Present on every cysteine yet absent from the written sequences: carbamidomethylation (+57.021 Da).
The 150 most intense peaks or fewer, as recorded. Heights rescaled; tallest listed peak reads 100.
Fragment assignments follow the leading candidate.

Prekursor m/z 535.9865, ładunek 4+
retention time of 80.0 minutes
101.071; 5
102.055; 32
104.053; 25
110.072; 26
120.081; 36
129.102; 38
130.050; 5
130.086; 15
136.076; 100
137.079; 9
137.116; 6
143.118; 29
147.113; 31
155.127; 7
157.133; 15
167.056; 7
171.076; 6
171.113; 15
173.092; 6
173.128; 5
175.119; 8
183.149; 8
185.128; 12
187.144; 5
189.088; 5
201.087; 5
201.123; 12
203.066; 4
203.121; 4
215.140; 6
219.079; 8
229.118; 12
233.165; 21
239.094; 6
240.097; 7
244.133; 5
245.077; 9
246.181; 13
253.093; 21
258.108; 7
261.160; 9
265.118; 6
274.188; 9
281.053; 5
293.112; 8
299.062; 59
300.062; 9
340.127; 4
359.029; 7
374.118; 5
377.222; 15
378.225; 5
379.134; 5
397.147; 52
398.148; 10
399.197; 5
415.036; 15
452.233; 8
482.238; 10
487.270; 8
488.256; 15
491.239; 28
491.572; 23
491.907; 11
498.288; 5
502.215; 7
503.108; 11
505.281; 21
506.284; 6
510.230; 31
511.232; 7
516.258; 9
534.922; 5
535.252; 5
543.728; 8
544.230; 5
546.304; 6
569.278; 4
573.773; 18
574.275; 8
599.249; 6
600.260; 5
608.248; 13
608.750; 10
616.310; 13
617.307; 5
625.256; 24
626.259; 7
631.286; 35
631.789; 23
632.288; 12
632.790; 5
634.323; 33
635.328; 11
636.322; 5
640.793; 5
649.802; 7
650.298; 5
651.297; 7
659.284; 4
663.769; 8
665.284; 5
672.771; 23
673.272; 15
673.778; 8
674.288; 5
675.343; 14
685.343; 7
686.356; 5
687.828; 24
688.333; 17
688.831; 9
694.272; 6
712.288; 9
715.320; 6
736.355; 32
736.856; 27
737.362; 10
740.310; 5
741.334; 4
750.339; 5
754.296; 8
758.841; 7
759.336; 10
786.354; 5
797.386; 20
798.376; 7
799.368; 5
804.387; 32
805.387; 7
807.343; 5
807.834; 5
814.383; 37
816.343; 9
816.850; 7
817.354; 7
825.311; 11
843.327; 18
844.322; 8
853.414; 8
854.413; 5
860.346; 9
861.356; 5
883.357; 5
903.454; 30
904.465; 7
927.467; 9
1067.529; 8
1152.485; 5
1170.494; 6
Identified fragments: y1 147.113; y2 246.181; y3 377.222; y4 505.281; y5 634.323; y6 797.386; y6^2 399.197; y9 1170.494; y10^2 649.802; y11^2 715.320; y12^2 758.841; y13^2 816.343; b2 253.093; b3 340.127; b4 397.147; b5 510.230; b6 625.256; b7 712.288; b8 843.327; b10^2 543.728; b11^2 608.248; b12^2 672.771; b13^2 754.296; y1-H2O 129.102; y1-NH3 130.086; y4-H2O 487.270; y4-NH3 488.256; y5-H2O 616.310; y9-H2O 1152.485; y10-H2O^2 640.793; y13-H2O^2 807.343; y13-NH3^2 807.834; b4-H2O 379.134; b7-H2O 694.272; b11-H2O^2 599.249; b12-H2O^2 663.769; a5 482.238; internal-GL-CO 143.118; internal-GL 171.113; internal-LD-CO 201.123; internal-DS 203.066; internal-SM 219.079; internal-LD 229.118; internal-EQ-H2O 240.097; internal-DE 245.077; internal-EQ 258.108; internal-EY-CO 265.118; internal-EY 293.112; internal-DEE 374.118; internal-KDEE 502.215; Imm-Q 101.071; Imm-E 102.055; Imm-M 104.053; Imm-H 110.072; Imm-Y 136.076; Imm-Y iso1 137.079; y3 iso1 378.225; b4 iso1 398.148; y4 iso1 506.284; b5 iso1 511.232; b10^2 iso1 544.230; b11^2 iso1 608.750; b6 iso1 626.259; y5 iso1 635.328; y10^2 iso1 650.298; b12^2 iso1 673.272; b12^2 iso2 673.778; y13^2 iso1 816.850; y13^2 iso2 817.354
Rank 1: HDSGLDSMKDEEYEQMVK
How sure: firm
Modifications: none | Theoretical neutral mass: 2139.9089 Da | Neutral mass: 2139.917 Da

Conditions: The origin of the sample is Homo sapiens. Experimental condition: material: prostate tissue, FFPE radical prostatectomy; extract: whole cell protein extract, FASP digest; method: super-SILAC spike-in, SAX fractionation, Q Exactive. The digest was prepared with trypsin. How were the ions fragmented? By HCD.